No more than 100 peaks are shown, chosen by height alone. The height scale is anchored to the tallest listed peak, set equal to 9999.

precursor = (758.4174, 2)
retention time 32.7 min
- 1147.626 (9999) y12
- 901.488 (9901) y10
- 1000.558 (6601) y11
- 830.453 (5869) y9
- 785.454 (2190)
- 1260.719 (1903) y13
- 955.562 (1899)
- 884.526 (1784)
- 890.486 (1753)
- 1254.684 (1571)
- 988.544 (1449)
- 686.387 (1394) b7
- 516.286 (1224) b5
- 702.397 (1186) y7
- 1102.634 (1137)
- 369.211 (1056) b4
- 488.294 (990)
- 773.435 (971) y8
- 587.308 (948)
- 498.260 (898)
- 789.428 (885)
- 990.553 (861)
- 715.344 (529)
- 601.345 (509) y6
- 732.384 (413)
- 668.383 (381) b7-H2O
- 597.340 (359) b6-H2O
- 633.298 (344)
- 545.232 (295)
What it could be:
1. PGTIFVAGATGQAGIR (very high, 99%)
Molecular formula: C67H110N20O20
Monoisotopic mass: 1514.8205 Da
Explained intensity: 70%
Backbone bonds with an ion: 8 of 15
Precursor neutral mass: 1514.820 Da
Peptide ends: one end was not made by the enzyme
Order not shown by the fragments: P1-T3, G11-R16

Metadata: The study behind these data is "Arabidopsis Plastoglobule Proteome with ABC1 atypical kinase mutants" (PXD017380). The sample analysed here came from Arabidopsis thaliana. The digest was prepared with trypsin. Spectra were acquired on Q Exactive.